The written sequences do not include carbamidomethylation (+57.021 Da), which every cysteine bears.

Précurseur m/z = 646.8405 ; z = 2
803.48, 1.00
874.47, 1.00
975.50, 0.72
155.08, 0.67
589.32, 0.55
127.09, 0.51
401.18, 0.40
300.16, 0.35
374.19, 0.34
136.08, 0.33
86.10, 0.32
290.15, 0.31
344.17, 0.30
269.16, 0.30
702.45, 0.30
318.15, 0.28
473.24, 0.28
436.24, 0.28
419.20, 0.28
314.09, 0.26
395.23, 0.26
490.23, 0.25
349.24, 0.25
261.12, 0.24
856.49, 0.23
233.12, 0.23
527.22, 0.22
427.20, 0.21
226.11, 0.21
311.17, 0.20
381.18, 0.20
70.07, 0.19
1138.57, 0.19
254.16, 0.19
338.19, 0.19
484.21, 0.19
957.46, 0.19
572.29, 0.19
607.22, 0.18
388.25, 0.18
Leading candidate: GPYTATIVSVER
Confidence: probable
Mods: none | Calculated mass: 1291.6772 Da | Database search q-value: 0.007 | Source protein: Ferredoxin--NADP reductase, chloroplastic (VNO77_25496, A0AAN9L8T8) | Position in protein: 137-148
Identified fragments:
803.48, 1.00 = y7+
874.47, 1.00 = y8+
975.50, 0.72 = unassigned
155.08, 0.67 = b2+
589.32, 0.55 = y5+
127.09, 0.51 = unassigned
401.18, 0.40 = b4-H2O+
300.16, 0.35 = unassigned
374.19, 0.34 = unassigned
136.08, 0.33 = unassigned
86.10, 0.32 = imm. L/I
290.15, 0.31 = a3+
344.17, 0.30 = unassigned
269.16, 0.30 = unassigned
702.45, 0.30 = unassigned
318.15, 0.28 = b3+
473.24, 0.28 = y4-NH3+
436.24, 0.28 = unassigned
419.20, 0.28 = b4+
314.09, 0.26 = unassigned
395.23, 0.26 = unassigned
490.23, 0.25 = b5+
349.24, 0.25 = unassigned
261.12, 0.24 = internal PY
856.49, 0.23 = y8-H2O+
233.12, 0.23 = internal PY-CO
527.22, 0.22 = unassigned
427.20, 0.21 = unassigned
226.11, 0.21 = unassigned
311.17, 0.20 = unassigned
381.18, 0.20 = unassigned
70.07, 0.19 = imm. P
1138.57, 0.19 = y10+
254.16, 0.19 = unassigned
338.19, 0.19 = unassigned
484.21, 0.19 = unassigned
957.46, 0.19 = unassigned
572.29, 0.19 = y5-NH3+
607.22, 0.18 = unassigned
388.25, 0.18 = unassigned

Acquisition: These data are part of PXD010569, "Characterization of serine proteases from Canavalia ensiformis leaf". The sample originates from Canavalia ensiformis. Experimental condition: run type: fraction series; material: leaf; extract: water extract, benzamidine-sepharose affinity eluate (serine protease enriched); fraction: gel band 9. Digestion of the proteins employed trypsin. Instrument of acquisition: Q-Tof micro.